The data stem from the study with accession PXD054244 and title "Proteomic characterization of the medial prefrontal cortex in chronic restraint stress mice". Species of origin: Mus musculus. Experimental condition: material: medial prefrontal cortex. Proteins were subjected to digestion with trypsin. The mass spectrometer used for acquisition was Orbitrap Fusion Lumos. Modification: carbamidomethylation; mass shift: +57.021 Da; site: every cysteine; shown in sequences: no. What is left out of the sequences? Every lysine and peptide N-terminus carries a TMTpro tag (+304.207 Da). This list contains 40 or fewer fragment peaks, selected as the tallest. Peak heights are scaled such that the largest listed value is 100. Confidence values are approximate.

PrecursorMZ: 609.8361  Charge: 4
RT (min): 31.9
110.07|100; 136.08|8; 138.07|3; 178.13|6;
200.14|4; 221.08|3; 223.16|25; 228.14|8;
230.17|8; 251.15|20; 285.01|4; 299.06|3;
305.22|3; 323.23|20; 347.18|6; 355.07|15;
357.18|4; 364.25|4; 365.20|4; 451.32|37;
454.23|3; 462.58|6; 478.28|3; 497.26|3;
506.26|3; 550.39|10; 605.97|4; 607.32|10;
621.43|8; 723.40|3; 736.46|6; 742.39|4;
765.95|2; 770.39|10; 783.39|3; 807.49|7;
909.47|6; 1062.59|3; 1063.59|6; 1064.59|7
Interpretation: HLNLEYHSSMIADAVK, 0.90
Chemical formula: C96[13C]14H176N24[15N]4O31S; Calculated monoisotopic mass: 2435.3128 Da; Precursor mass error: +1.0 ppm; Bond coverage: 7 of 15; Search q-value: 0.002; Source protein: Isocitrate dehydrogenase [NAD] subunit, mitochondrial (Idh3b, Q91VA7); Taxon: Mus musculus; Measured neutral mass: 2435.315 Da; Stretches of unproven order: H1-S9
Matched peaks:
110.07|100 <imm H>; 136.08|8 <imm Y>; 138.07|3 <n/a>; 178.13|6 <n/a>;
200.14|4 <int. LN-CO>; 221.08|3 <n/a>; 223.16|25 <n/a>; 228.14|8 <int. LN>;
230.17|8 <n/a>; 251.15|20 <n/a>; 285.01|4 <n/a>; 299.06|3 <n/a>;
305.22|3 <whole tag>; 323.23|20 <n/a>; 347.18|6 <n/a>; 355.07|15 <n/a>;
357.18|4 <int. NLE>; 364.25|4 <n/a>; 365.20|4 <n/a>; 451.32|37 <y1>;
454.23|3 <n/a>; 462.58|6 <b9³⁺>; 478.28|3 <n/a>; 497.26|3 <n/a>;
506.26|3 <b10³⁺>; 550.39|10 <y2>; 605.97|4 <b13³⁺>; 607.32|10 <n/a>;
621.43|8 <y3>; 723.40|3 <n/a>; 736.46|6 <y4>; 742.39|4 <n/a>;
765.95|2 <n/a>; 770.39|10 <n/a>; 783.39|3 <n/a>; 807.49|7 <y5>;
909.47|6 <n/a>; 1062.59|3 <n/a>; 1063.59|6 <n/a>; 1064.59|7 <n/a>